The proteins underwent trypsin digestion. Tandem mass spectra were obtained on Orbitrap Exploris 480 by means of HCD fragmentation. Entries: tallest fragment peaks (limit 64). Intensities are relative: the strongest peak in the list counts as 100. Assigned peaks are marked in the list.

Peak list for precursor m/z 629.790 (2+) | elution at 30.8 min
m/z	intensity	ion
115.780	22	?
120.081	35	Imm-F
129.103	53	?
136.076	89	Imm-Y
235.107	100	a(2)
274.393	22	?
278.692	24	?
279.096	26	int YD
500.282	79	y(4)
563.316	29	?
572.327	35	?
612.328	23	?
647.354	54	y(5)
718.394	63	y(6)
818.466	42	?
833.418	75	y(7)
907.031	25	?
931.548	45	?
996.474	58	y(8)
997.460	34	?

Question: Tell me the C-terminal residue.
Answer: R, that is, arginine.

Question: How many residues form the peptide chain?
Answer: The peptide has 10 residues.

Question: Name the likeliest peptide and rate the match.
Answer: DFYDAFPEVR - 99%

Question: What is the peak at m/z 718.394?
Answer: The peak at m/z 718.394 is the ion y(6), which here means the last 6 residues (AFPEVR), charge 1+.

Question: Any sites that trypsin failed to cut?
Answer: It has none.

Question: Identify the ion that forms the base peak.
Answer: That's a(2) at m/z 235.107, in other words the first 2 residues (DF), charge 1+, minus CO.